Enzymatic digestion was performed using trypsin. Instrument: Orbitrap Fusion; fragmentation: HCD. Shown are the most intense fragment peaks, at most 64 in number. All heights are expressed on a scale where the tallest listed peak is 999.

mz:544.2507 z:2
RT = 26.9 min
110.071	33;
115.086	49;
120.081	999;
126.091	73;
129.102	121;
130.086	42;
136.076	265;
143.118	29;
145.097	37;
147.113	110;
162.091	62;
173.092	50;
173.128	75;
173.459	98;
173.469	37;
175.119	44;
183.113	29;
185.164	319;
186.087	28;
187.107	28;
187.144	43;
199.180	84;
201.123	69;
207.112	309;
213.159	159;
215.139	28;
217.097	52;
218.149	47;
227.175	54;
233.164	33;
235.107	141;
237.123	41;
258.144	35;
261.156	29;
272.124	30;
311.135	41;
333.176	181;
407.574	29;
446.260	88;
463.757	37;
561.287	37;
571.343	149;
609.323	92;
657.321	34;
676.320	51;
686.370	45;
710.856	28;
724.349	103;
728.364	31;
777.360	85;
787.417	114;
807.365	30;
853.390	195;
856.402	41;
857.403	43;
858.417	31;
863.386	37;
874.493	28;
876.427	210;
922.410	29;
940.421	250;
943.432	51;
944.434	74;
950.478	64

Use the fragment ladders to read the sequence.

With a charge of 2+, the precursor at m/z 544.2507 amounts to 1086.487 Da as a neutral molecule.

y series read C-terminus first; origin at water plus a proton (19.018):
y1 147.113: +128.095 = K
y? 333.176: +186.063 = maybe W, or A + D, or E + G; order not shown
y? 446.260: +113.084 = L/I
y? 609.323: +163.063 = Y
y? 724.349: +115.026 = D
y? 853.390: +129.041 = E
y? 940.421: +87.031 = S
Remaining mass between the last y ion and MH+: 147.07 = F

From these steps alone: FSEDYL<186.063>K. L = Leu or Ile.

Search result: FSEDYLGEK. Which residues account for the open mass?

- GE: calculated 186.064, observed 186.063
Peptide mass: 1086.487 Da (calculated).

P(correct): 99%
Assigned peaks:
120.08: imm(F)
129.10: y1-H2O
130.09: y1-NH3
136.08: imm(Y)
147.11: y1
207.11: a2
217.10: b2-H2O
235.11: b2
258.14: y2-H2O
333.18: y3
446.26: y4
609.32: y5
724.35: y6
853.39: y7
922.41: y8-H2O
940.42: y8